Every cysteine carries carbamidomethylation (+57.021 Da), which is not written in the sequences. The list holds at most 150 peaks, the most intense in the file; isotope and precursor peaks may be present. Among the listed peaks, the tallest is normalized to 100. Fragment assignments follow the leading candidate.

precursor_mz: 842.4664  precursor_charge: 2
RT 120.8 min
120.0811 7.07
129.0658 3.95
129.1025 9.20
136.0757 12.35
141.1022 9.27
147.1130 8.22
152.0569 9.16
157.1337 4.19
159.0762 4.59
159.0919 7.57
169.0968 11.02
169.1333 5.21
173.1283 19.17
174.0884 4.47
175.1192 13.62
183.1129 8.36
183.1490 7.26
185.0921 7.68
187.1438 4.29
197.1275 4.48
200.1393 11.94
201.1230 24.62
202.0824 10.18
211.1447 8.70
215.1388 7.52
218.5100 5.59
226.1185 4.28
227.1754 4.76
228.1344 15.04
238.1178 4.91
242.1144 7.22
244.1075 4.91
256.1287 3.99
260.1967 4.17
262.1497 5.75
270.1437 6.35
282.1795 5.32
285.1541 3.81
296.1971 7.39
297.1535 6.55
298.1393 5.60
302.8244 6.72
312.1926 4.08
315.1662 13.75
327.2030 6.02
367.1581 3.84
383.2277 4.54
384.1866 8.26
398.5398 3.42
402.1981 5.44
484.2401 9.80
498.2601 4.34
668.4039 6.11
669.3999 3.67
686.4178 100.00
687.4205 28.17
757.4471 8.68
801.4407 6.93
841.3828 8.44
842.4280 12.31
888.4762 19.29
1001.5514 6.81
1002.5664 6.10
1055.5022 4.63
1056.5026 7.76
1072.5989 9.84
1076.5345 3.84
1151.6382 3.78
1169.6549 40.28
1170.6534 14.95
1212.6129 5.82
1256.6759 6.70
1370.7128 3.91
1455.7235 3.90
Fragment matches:
* 175.1192 = y1
* 262.1497 = y2
* 686.4178 = y6
* 801.4407 = y7
* 888.4762 = y8
* 1001.5514 = y9
* 1072.5989 = y10
* 1169.6549 = y11
* 1256.6759 = y12
* 1370.7128 = y13
* 201.1230 = b2
* 668.4039 = y6-H2O
* 1151.6382 = y11-H2O
* 183.1129 = b2-H2O
* 296.1971 = b3-H2O
* 498.2601 = b5-NH3
* 173.1283 = a2
* 141.1022 = int(PA-CO)
* 169.0968 = int(PA)
* 174.0884 = int(NS-CO)
* 185.0921 = int(SP)
* 187.1438 = int(TL-CO)
* 197.1275 = int(TL-H2O)
* 200.1393 = int(IN-CO)
* 202.0824 = int(NS)
* 215.1388 = int(TL)
* 227.1754 = int(LI)
* 228.1344 = int(IN)
* 238.1178 = int(SPA-H2O)
* 256.1287 = int(SPA)
* 282.1795 = int(PAL)
* 297.1535 = int(SIN-H2O)
* 312.1926 = int(PTL)
* 315.1662 = int(SIN)
* 402.1981 = int(SINS)
* 484.2401 = int(PALSD)
* 687.4205 = y6 13C
* 1170.6534 = y11 13C
Possible sequences:
#1 ISINSPALSDPTLISR - confident
Molecular formula: C73H126N20O25; Calculated monoisotopic mass: 1682.9203 Da; Mass error: -1.2 ppm; Matched intensity: 68%; Bonds covered: 11 of 15; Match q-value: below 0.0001; Species: Proteus mirabilis; Measured neutral mass: 1682.918 Da

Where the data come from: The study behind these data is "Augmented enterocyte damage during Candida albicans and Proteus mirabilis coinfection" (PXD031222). Species in the dataset: Candida albicans and Proteus mirabilis HI4320. Proteins were subjected to digestion with trypsin. Note that the instrument was Q Exactive HF.